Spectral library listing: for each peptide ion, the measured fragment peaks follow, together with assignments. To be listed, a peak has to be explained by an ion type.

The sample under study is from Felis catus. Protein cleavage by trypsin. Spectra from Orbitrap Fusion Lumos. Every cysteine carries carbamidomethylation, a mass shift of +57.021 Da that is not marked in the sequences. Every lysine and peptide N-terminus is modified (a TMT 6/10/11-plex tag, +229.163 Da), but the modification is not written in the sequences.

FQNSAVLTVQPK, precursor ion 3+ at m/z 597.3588
101.07	2	imm(Q)
173.13	5	internal-TV-28
197.13	4	internal-LT-18
201.12	3	internal-TV
215.14	3	internal-LT
228.13	3	internal-VQ
230.17	16	whole tag
237.17	6	y2^2+
376.28	29	y1
377.24	4	b1
473.33	100	y2
505.30	8	b2
583.38	10	y3-18
584.36	19	y3-17
601.39	11	y3
619.34	10	b3
678.38	4	a4
688.36	9	b4-18
700.46	6	y4
706.37	21	b4
749.41	10	a5
759.40	4	b5-18
760.39	2	b5-17
777.41	79	b5
784.48	3	y5-17
801.50	7	y5
848.48	7	a6
876.48	54	b6
914.59	2	y6
989.56	12	b7
1072.60	19	b8-18
1090.61	5	b8
Assignment confidence: 99%

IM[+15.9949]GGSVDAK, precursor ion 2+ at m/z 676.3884
230.17	25	whole tag
315.26	21	a1
343.26	10	b1
376.28	4	y1
426.29	2	b2-64
447.31	22	y2
483.31	1	b3-64
490.29	2	b2
540.34	1	b4-64
562.34	4	y3
627.37	2	b5-64
644.39	100	y4-17
661.41	2	y4
726.44	2	b6-64
748.44	2	y5
805.46	3	y6
841.46	15	b7-64
862.48	6	y7
905.46	3	b7
912.50	2	b8-64
945.52	14	y8-64
1009.52	1	y8
Assignment confidence: 99%